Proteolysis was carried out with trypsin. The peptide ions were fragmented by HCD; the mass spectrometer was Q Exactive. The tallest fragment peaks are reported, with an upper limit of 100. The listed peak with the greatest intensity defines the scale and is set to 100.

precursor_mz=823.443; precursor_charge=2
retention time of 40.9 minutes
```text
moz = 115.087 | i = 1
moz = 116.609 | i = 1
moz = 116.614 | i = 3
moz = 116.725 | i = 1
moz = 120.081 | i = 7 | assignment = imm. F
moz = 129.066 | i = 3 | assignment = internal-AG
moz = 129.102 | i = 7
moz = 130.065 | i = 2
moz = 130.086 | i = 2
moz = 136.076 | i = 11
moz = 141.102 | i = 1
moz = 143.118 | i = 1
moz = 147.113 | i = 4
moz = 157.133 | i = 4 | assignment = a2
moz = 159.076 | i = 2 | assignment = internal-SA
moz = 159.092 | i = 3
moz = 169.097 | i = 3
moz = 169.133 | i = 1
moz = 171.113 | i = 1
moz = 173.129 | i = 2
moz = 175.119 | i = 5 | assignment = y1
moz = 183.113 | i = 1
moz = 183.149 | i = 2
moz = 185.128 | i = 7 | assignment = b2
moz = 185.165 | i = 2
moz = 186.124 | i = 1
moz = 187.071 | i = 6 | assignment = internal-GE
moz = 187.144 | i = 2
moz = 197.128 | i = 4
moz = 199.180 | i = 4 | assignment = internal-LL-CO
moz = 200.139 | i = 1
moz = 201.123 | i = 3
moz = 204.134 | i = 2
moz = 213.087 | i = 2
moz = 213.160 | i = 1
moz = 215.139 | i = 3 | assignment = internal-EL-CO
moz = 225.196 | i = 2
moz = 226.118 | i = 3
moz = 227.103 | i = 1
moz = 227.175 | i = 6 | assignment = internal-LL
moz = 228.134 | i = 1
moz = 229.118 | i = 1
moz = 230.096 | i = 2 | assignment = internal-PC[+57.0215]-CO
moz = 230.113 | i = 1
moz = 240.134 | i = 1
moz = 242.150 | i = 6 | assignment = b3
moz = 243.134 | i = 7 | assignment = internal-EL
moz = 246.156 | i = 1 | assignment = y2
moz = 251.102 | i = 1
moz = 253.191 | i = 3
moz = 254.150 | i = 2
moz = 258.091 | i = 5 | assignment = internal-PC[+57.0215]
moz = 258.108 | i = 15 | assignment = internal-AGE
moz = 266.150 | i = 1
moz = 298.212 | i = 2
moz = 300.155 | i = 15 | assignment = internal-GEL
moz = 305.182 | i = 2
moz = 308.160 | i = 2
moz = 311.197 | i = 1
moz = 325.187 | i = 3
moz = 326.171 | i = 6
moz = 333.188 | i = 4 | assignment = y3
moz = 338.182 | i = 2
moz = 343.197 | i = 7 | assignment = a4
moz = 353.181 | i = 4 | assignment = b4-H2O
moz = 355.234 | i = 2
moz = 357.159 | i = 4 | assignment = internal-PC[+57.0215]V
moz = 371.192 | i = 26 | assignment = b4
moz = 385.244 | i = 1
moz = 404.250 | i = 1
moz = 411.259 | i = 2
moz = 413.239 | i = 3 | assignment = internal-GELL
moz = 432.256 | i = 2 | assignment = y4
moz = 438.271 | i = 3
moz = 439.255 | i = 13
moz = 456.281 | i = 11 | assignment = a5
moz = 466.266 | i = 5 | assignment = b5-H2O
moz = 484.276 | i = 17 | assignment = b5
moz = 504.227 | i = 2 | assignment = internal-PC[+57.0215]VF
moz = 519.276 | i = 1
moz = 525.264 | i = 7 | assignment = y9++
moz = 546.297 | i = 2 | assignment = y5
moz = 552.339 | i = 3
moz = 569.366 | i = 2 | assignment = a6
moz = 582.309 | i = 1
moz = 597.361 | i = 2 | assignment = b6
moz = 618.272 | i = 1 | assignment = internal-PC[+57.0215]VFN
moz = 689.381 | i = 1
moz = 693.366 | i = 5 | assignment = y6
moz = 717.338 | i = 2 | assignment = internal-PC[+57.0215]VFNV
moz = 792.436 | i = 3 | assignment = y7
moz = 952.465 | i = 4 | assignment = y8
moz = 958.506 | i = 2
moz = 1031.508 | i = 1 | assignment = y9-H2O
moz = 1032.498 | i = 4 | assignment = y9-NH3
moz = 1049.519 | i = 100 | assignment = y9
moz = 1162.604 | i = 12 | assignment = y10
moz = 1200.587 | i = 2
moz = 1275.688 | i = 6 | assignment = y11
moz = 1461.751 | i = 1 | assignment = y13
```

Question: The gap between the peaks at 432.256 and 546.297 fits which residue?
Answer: Taking the difference yields 114.041, in agreement with asparagine (N), residue mass 114.043.

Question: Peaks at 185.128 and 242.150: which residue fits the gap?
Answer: Gap of 57.022 observed, consistent with residue mass 57.021 for glycine (G).

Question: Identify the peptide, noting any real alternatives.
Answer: {"IAGELLPC[+57.0215]VFNVSAR": "99%"}